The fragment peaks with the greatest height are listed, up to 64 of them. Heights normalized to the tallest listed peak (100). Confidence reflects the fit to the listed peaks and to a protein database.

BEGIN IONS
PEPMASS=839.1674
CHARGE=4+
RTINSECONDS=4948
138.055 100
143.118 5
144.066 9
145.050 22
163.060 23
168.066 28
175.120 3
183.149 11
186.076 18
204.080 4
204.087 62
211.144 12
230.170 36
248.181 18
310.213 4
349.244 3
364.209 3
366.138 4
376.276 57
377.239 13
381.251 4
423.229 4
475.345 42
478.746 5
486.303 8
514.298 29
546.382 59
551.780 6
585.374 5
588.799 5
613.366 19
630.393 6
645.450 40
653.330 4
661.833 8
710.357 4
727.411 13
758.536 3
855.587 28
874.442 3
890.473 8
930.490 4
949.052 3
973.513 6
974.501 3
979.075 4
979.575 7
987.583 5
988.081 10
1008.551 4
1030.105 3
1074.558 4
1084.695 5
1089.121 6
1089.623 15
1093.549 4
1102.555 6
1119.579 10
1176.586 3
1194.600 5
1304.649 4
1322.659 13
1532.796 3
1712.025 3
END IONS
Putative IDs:
1. [TMT6plex]-FHVN[Glycan:HexNAc2Hex6]YTQPLVAVK[TMT6plex] via the M+1 peak: fairly confident, 90%
Mods: a TMT 6/10/11-plex tag on the N-terminus, an N-glycan of composition HexNAc2Hex6 on N4 and a TMT 6/10/11-plex tag on K13
Molecular formula: C140[13C]8H236N22[15N]2O62
Theoretical neutral mass: 3351.6261 Da
Intensity explained: 79%
Protein match: Sodium/potassium-transporting ATPase subunit beta-2 (Atp1b2, P14231)
Species: Mus musculus
Order not fixed by the main ion series: T6-Q7
Fragment ions:
138.055 → ox HexNAc fragment
204.087 → ox HexNAc
546.382 → y(3)
376.276 → y(1)
475.345 → y(2)
645.450 → y(4)
230.170 → intact tag
514.298 → b(2)
168.066 → ox HexNAc-2H2O
855.587 → y(6)
613.366 → b(3)
186.076 → ox HexNAc-H2O
1089.623 → Y1²⁺ iso1
377.239 → b(1)
727.411 → b(4)
211.144 → PL internal
183.149 → PL-CO internal
988.081 → Y0²⁺ iso1
1119.579 → b(7)
144.066 → ox HexNAc fragment
890.473 → b(5)
486.303 → a(2)
551.780 → b(7)-NH3²⁺
1089.121 → Y1²⁺
1102.555 → b(7)-NH3
973.513 → b(6)-H2O
987.583 → Y0²⁺
585.374 → a(3)
1084.695 → y(8)
310.213 → PLV internal
381.251 → PLVA internal
366.138 → ox HexHexNAc
758.536 → y(5)
974.501 → b(6)-NH3
349.244 → a(1)
364.209 → b(4)²⁺

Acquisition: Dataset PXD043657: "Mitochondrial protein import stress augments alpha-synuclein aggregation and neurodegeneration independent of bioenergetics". The sample under study is from Mus musculus. Experimental condition: material: spinal cord, Triton X-100 insoluble fraction; extract: 0.5% Triton X-100 insoluble fraction. Cleavage enzyme: trypsin. Instrument for these spectra: Orbitrap Fusion Lumos.